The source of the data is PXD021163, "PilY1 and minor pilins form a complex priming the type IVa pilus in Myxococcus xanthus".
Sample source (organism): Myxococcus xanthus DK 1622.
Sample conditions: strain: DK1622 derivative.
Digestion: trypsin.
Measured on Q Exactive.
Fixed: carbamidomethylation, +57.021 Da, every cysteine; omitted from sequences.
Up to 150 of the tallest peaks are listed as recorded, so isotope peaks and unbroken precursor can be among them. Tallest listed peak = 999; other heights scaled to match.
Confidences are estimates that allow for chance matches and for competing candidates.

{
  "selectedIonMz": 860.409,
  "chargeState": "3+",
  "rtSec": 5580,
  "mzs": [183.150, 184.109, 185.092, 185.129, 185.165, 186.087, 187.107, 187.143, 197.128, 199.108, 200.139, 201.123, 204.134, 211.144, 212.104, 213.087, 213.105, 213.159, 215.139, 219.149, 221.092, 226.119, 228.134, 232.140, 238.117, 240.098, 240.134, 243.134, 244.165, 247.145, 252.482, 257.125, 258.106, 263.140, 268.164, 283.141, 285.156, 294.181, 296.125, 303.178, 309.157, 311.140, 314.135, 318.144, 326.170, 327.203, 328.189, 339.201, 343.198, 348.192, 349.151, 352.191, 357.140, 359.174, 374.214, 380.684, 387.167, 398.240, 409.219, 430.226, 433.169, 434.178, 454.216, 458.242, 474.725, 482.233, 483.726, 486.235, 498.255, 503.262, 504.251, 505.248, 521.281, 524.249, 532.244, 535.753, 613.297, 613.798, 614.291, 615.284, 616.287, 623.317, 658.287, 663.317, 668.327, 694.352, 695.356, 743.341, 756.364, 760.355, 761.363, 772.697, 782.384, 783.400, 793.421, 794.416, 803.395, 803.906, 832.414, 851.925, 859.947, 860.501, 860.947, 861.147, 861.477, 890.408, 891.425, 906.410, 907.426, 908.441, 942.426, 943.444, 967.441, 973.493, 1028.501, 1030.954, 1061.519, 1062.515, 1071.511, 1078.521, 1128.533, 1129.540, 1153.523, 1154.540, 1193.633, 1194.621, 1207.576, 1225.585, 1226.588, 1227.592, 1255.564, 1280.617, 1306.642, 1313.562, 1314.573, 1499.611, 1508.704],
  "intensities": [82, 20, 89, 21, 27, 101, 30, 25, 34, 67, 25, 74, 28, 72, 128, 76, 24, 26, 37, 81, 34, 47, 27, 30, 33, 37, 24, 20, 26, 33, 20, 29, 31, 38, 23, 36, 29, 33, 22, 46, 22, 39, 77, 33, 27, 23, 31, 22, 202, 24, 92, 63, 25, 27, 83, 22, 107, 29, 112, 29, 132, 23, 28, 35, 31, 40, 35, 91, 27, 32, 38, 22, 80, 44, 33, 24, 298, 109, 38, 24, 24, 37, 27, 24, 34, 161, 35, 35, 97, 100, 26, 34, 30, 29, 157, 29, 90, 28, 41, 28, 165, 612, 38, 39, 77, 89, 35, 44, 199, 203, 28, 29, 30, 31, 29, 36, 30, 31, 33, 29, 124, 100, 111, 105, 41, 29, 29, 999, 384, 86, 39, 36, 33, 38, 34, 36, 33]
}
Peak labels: 186.09 [internal-GQ]; 197.13 [internal-VP]; 200.14 [internal-QV-CO]; 219.15 [internal-FV-CO]; 221.09 [internal-YG]; 228.13 [internal-QV]; 240.10 [b2-NH3]; 247.15 [internal-FV]; 257.13 [b2]; 285.16 [internal-GQV]; 311.14 [internal-FY]; 318.14 [internal-PGY]; 349.15 [internal-YGQ]; 387.17 [b3-NH3]; 409.22 [y3]; 433.17 [internal-PGYD]; 486.24 [b4-NH3]; 503.26 [b4]; 524.25 [y4]; 532.24 [internal-PGYDV]; 613.30 [y11++]; 613.80 [y11++ 13C]; 614.29 [b5-H2O]; 623.32 [y5]; 694.35 [y6]; 695.36 [y6 13C]; 743.34 [b6-NH3]; 760.36 [b6]; 761.36 [b6 13C]; 793.42 [y7]; 890.41 [b7-NH3]; 891.43 [y8-NH3]; 907.43 [b7]; 908.44 [y8]; 1071.51 [y9]; 1128.53 [y10]; 1129.54 [y10 13C]; 1207.58 [y11-H2O]; 1225.59 [y11]; 1226.59 [y11 13C]; 1227.59 [y11 13C2]; 1255.56 [b10]; 1306.64 [y12-H2O]
Peptide matches:
#1 QQFVEQFYGQVPGYDVAVDFSR: secure
Formula: C119H167N29O36
Theoretical neutral mass: 2578.2129 Da
Backbone bonds with an ion: 14 of 21
Source protein: General secretion pathway protein D (gspD, Q1D9E0)
Location: 726-747